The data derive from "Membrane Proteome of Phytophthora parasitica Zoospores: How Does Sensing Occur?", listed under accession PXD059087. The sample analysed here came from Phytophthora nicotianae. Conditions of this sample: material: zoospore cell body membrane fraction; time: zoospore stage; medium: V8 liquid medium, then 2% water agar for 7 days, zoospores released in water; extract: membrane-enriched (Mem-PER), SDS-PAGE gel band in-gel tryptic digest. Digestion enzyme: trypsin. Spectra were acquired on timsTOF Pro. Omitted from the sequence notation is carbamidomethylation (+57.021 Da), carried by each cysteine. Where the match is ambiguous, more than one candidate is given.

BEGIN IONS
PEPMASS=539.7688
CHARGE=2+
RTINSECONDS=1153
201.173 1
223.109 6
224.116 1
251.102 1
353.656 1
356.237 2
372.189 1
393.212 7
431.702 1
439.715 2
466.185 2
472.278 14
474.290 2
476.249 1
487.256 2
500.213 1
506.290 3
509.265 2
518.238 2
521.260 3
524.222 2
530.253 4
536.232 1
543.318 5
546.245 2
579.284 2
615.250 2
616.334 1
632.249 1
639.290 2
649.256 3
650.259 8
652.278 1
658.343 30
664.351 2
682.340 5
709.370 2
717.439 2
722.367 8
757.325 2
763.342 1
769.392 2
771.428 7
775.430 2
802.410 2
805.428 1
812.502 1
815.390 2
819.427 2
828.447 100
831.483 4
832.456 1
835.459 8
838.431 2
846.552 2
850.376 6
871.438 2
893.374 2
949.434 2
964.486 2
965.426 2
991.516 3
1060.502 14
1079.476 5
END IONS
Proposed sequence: SYGIDAPEVK
How sure: 0.90
Mods: none | Molecular formula: C48H75N11O17 | Calculated mass: 1077.5342 Da | Precursor mass error: -10.4 ppm | Neutral mass: 1077.523 Da
Annotated peaks: {"y4": 472.278, "y5": 543.318, "y6": 658.343, "y7": 771.428, "y8": 828.447, "y9": 991.516, "b2": 251.102, "b5": 536.232, "y9-H2O++": 487.256, "a2": 223.109}